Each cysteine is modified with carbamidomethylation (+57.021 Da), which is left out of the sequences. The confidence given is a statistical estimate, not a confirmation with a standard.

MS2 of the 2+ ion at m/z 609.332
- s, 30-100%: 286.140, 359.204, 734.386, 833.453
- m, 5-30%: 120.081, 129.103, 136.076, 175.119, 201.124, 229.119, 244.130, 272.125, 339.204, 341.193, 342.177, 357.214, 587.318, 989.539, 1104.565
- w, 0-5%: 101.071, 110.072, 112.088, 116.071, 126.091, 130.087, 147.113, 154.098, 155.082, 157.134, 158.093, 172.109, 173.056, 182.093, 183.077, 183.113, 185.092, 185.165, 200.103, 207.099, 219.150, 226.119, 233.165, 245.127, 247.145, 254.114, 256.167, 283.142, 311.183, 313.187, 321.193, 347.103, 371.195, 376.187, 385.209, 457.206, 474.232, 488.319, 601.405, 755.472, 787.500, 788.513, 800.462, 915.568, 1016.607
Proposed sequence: LDGVVFIDPSR, high, 99%
Theoretical neutral mass: 1216.6452 Da
Intensity explained: 75%
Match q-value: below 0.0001
Protein match: Aminopeptidase P family protein (FUT82_13130, A0A0B7GR24)
Residues the ladder does not order: P9-S10
Fragment matches:
- imm. R-NH3, 112.088
- imm. F, 120.081
- y(1)-NH3+, 158.093
- internal DG, 173.056
- y(1)+, 175.119
- internal PS, 185.092
- a(2)+, 201.124
- internal VF-CO, 219.150
- b(2)+, 229.119
- y(2)-NH3+, 245.127
- internal VF, 247.145
- internal GVV, 256.167
- internal DGV, 272.125
- b(3)+, 286.140
- y(3)-H2O+, 341.193
- y(3)-NH3+, 342.177
- a(4)+, 357.214
- y(3)+, 359.204
- internal DGVV, 371.195
- internal FID, 376.187
- b(4)+, 385.209
- y(4)-NH3+, 457.206
- y(4)+, 474.232
- y(5)+, 587.318
- y(6)+, 734.386
- y(7)+, 833.453
- y(9)+, 989.539
- y(10)+, 1104.565

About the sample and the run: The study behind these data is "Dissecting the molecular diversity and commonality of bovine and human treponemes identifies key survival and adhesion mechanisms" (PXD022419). Sample details: material: cell pellet. Cleavage enzyme: trypsin. The instrument was Q Exactive.